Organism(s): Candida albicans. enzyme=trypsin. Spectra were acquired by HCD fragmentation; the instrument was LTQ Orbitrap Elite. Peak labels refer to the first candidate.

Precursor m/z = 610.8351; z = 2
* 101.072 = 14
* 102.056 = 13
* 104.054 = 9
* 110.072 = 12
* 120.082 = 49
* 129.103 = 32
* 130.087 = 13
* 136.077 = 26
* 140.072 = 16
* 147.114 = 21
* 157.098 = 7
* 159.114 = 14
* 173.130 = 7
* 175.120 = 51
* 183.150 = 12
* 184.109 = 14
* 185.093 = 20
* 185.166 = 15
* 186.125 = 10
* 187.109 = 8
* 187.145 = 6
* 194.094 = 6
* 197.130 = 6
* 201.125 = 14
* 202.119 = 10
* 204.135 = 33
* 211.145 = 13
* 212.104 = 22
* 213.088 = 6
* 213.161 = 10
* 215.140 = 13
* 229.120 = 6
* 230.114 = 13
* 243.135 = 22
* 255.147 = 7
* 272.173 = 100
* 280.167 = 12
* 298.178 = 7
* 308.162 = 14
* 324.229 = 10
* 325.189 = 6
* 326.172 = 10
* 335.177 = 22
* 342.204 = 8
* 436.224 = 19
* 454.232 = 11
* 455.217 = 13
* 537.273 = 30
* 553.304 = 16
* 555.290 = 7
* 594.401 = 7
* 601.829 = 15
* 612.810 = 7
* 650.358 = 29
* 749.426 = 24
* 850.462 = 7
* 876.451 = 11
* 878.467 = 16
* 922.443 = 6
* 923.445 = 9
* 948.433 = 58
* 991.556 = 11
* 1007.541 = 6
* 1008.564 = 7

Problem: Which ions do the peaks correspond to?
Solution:
147.114,y1+
204.135,y2+
335.177,y3+
436.224,y4+
537.273,y5+
650.358,y6+
749.426,y7+
878.467,y8+
991.556,y9+
230.114,b2+
129.103,y1-H2O+
130.087,y1-NH3+
186.125,y2-H2O+
187.109,y2-NH3+
212.104,b2-H2O+
213.088,b2-NH3+
325.189,b3-H2O+
326.172,b3-NH3+
454.232,b4-H2O+
455.217,b4-NH3+
553.304,b5-H2O+
101.072,a1+
202.119,a2+
601.829,parent-H2O++
342.204,int(LEV)
102.056,imm. E
104.054,imm. M

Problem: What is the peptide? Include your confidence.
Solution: QTLEVITTMGK [secure]

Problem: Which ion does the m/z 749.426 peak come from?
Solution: Identity of m/z 749.426: y7+ - the last 7 residues (VITTMGK), charge 1+.

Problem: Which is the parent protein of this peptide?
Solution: ATP-dependent RNA helicase DBP5 (DBP5, Q5AJD0), residues 235 to 245.

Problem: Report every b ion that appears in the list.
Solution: b2.